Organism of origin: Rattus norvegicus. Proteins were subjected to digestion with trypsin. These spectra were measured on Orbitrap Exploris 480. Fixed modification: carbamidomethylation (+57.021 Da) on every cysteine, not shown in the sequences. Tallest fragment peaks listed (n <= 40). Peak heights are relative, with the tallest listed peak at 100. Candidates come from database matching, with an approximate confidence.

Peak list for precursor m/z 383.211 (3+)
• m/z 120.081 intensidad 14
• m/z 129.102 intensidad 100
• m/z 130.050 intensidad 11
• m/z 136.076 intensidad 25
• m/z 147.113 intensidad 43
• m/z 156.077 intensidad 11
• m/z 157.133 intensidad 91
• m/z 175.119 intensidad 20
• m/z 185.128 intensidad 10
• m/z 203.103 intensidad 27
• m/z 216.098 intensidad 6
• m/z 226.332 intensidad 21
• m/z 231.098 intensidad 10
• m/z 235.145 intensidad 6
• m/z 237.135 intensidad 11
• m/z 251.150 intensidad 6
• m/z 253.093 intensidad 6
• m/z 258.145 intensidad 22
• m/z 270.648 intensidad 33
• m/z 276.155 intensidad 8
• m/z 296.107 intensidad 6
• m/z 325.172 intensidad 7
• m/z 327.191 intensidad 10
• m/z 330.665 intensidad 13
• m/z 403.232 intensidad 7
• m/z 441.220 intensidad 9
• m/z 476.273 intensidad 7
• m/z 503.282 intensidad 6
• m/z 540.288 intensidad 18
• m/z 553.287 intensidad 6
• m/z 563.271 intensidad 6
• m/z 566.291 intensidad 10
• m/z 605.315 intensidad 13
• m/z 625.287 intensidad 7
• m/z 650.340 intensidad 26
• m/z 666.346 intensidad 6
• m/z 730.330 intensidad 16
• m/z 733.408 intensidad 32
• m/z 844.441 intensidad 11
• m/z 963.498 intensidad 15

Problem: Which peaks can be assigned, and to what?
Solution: y1-H2O+ = 129.10 | y1+ = 147.11 | a2+ = 157.13 | b2+ = 185.13 | y2-H2O+ = 258.15 | y2+ = 276.16 | y4+ = 476.27 | y5+ = 605.32 | y6+ = 733.41 | y7-H2O+ = 844.44 | y8+ = 963.50

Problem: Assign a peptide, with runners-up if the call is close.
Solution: AITEKETVEK
Conf.: 0.99

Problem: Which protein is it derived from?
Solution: Secretogranin-3 (Scg3, P47868), residues 83 to 92.

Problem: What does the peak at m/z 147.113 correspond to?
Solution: m/z 147.113 is identified as y1+, representing the last residue (K), charge 1+.

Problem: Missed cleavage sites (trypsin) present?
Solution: 1 found, after K5.